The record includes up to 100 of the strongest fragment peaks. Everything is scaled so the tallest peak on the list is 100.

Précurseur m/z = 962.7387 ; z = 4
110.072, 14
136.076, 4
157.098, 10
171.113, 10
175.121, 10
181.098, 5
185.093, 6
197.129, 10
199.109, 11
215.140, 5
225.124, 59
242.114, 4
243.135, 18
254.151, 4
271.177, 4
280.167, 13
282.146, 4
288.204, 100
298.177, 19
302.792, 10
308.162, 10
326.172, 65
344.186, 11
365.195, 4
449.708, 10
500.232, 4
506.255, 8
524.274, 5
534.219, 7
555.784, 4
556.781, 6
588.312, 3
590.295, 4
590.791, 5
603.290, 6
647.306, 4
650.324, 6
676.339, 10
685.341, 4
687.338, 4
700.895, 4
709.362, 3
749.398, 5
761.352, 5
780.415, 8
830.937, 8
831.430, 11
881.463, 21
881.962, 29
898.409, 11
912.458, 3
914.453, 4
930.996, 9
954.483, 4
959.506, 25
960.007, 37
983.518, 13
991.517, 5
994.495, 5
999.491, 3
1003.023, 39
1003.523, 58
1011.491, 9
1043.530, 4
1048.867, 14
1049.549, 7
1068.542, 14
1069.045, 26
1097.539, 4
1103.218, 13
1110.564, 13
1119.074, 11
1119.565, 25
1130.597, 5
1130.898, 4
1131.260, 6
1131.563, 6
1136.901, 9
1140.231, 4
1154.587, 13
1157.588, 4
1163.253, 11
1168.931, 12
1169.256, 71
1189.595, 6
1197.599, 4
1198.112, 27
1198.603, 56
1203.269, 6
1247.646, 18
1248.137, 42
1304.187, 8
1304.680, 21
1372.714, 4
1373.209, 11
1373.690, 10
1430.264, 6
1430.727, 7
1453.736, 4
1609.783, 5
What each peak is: 110.07 imm. H, 136.08 imm. Y, 157.10 internal GV, 171.11 internal TP-CO, 175.12 y1, 181.10 internal TP-H2O, 199.11 internal TP, 215.14 a2, 225.12 b2-H2O, 243.14 b2, 271.18 y2-NH3, 288.20 y2, 326.17 b3-H2O, 344.19 b3, 365.20 internal LNH, 524.27 b5-H2O, 534.22 internal PTYGD, 588.31 y5, 647.31 internal PTYGDL, 687.34 b6-H2O, 780.42 y13++, 830.94 y14++, 881.46 y15++, 881.96 y15++ iso1, 931.00 y16++, 959.51 y17++, 960.01 y17++ iso1, 983.52 y9, 994.50 y18-NH3++, 1003.02 y18++, 1003.52 y18++ iso1, 1068.54 y19++, 1069.05 y19++ iso1, 1110.56 y20-NH3++, 1119.07 y20++, 1130.60 y10, 1154.59 y21++, 1168.93 y32+++, 1189.60 y22-NH3++, 1198.11 y22++, 1247.65 y23++, 1248.14 y23++ iso1, 1304.19 y24++, 1304.68 y24++ iso1, 1372.71 y25++, 1373.21 y25++ iso1, 1453.74 b13
First choice: (fo)-LTTPTYGDLNHLVSATMSGVTTC(cam)LRFPGQLNADLR
Chance of being right: 0.70
Other contenders: LT(fo)TPTYGDLNHLVSATMSGVTTC(cam)LRFPGQLNADLR 0.10; LTT(fo)PTYGDLNHLVSATMSGVTTC(cam)LRFPGQLNADLR 0.05
Observed mass: 3846.926 Da

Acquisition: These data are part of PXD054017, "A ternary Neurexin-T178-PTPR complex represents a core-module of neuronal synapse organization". The study's record names Mus musculus and Rattus norvegicus. Proteins were digested with trypsin. Fragmentation = HCD.